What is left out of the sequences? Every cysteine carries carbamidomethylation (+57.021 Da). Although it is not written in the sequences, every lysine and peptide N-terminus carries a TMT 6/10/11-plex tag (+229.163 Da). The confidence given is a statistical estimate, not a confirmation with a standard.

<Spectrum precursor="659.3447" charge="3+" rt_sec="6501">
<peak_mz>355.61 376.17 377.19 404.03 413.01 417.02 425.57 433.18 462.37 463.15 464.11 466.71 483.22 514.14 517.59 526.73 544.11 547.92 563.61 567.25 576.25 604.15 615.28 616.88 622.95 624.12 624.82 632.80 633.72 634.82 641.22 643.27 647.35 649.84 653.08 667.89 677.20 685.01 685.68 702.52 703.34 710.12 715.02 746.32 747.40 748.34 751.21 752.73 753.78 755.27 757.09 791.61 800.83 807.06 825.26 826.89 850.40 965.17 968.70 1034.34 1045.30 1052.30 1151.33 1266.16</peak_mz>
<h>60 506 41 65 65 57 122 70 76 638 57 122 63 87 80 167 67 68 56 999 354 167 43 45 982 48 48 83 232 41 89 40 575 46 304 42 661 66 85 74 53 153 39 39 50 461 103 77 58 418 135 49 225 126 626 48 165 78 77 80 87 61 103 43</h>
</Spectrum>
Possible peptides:
  GFGIFVDSVDSCSK - 99%
PTMs: only the fixed ones
Calculated mass: 1975.0127 Da
Precursor error: -0.2 ppm
Intensity explained: 72%
Taxon: Mus musculus
Observed mass: 1975.012 Da
Order not fixed by the main ion series: G1-I4
Fragment assignments: y1 at 376.17 | y2 at 463.15 | y3 at 622.95 | y4 at 710.12 | y4²⁺ at 355.61 | y5 at 825.26 | y5²⁺ at 413.01 | y8²⁺ at 563.61 | b4 at 604.15 | b5 at 751.21 | b6 at 850.40 | b6²⁺ at 425.57 | b7²⁺ at 483.22 | b8 at 1052.30 | b8²⁺ at 526.73 | b9 at 1151.33 | b9²⁺ at 576.25 | b10²⁺ at 633.72 | b11²⁺ at 677.20 | b12²⁺ at 757.09 | b13²⁺ at 800.83 | y5-H2O at 807.06 | b8-H2O at 1034.34 | b8-H2O²⁺ at 517.59 | b9-H2O²⁺ at 567.25 | b12-H2O²⁺ at 748.34 | parent-H2O³⁺ at 653.08 | y1 isotope at 377.19 | y2 isotope at 464.11 | y3 isotope at 624.12

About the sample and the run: Sample species: Mus musculus. Enzyme: trypsin. Fragmentation: CID. MS2 resolution: low (0.5 m/z tolerance).